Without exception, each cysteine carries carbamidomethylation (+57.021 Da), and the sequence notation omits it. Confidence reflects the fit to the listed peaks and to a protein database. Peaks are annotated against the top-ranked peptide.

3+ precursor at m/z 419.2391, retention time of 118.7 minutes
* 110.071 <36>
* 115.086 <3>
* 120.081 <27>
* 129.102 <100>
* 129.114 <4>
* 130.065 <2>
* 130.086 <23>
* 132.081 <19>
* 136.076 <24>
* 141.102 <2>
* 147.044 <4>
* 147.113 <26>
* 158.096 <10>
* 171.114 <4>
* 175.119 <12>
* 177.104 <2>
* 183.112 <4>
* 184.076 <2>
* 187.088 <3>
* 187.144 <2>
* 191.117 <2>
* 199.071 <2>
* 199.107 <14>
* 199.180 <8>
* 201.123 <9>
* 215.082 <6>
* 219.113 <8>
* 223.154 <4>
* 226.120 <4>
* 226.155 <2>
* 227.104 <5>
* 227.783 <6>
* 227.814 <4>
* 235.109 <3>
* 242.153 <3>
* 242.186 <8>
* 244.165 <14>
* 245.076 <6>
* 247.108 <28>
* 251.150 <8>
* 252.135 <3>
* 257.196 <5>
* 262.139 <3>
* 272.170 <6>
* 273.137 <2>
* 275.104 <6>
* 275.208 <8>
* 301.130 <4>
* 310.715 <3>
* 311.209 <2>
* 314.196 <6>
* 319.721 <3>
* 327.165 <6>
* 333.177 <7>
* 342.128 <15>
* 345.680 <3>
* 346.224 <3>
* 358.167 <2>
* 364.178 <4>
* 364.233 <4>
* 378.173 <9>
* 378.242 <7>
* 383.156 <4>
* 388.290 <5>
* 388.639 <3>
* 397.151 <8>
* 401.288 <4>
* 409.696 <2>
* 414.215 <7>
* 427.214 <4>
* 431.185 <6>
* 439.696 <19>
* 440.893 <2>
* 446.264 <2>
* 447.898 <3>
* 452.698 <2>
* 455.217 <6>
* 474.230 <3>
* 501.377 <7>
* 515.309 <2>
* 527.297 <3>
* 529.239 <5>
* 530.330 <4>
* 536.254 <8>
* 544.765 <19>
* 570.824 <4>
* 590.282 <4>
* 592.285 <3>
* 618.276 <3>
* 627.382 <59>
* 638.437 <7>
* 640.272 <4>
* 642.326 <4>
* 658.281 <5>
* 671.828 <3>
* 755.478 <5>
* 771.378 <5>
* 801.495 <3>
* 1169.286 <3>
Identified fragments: y(1)-H2O at 129.102 | immonium H at 110.071 | y(1) at 147.113 | immonium Y at 136.076 | y(1)-NH3 at 130.086 | b(3) at 342.128 | a(2) at 199.107 | b(6)++ at 378.173 | y(2) at 275.208 | y(5) at 638.437 | y(4) at 501.377 | int(LYH) at 414.215 | b(4) at 455.217 | int(DLYH) at 529.239 | y(2)-H2O at 257.196 | b(2) at 227.104 | y(3) at 388.290 | a(5) at 590.282 | int(HLI) at 364.233 | y(9)-H2O++ at 570.824 | int(LYHL) at 527.297 | b(5) at 618.276 | y(6) at 801.495 | y(5)++ at 319.721 | y(8)++ at 515.309 | y(5)-NH3++ at 311.209
Peptide call: PEDLYHLIKK [confident, 99%]
Modifications: none; Chemical formula: C59H94N14O16; Monoisotopic mass: 1254.6972 Da; Bonds covered: 8 of 9; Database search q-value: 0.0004; Protein match: Small ribosomal subunit protein uS15 (Rps13, P62301); Taxon: Mus musculus; Cleavage: one end was not made by the enzyme; Residues whose order the peaks leave open: P1-E2

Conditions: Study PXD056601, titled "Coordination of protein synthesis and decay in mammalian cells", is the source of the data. Species: Mus musculus. Proteolysis: trypsin. How were the spectra acquired? On Orbitrap Exploris 480, using HCD.